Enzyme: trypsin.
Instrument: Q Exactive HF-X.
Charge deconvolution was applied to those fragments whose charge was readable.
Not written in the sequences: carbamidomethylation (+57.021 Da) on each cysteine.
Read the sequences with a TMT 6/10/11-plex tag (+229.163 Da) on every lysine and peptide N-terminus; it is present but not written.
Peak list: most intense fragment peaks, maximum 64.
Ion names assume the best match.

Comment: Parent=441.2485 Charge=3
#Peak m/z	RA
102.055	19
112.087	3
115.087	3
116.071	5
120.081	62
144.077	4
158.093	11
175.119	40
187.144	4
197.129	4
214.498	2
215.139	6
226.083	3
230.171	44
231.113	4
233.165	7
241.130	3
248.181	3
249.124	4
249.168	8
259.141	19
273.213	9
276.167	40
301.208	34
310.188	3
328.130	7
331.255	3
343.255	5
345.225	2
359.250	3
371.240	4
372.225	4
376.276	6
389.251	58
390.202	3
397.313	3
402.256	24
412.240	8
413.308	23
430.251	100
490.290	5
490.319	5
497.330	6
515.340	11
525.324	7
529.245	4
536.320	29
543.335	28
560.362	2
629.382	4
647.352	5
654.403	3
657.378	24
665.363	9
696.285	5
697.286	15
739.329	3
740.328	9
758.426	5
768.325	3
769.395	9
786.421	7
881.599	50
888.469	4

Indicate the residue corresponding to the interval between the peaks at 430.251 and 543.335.
With a residue mass of 113.084, leucine or isoleucine (L/I) matches the gap of 113.084.

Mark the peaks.
175.119,y1
276.167,y2
389.251,y3
536.320,y4
665.363,y5
301.208,b1
430.251,b2
543.335,b3
657.378,b4
786.421,b5
158.093,y1-NH3
259.141,y2-NH3
371.240,y3-H2O
372.225,y3-NH3
647.352,y5-H2O
412.240,b2-H2O
525.324,b3-H2O
769.395,b5-NH3
273.213,a1
402.256,a2
515.340,a3
629.382,a4
758.426,a5
187.144,int LT-CO
197.129,int LT-H2O
215.139,int LT
390.202,int EFL
102.055,immonium E
112.087,immonium R-NH3
120.081,immonium F
230.171,whole tag

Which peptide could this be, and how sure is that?
AELNEFLTR
Conf.: almost certain, 99%

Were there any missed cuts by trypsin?
Missed sites: 0.

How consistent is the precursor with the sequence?
Using the theoretical m/z of 441.2486, one obtains an error of -0.3 ppm.

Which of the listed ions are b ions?
b1, b2, b3, b4 and b5.

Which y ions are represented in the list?
y1, y2, y3, y4 and y5.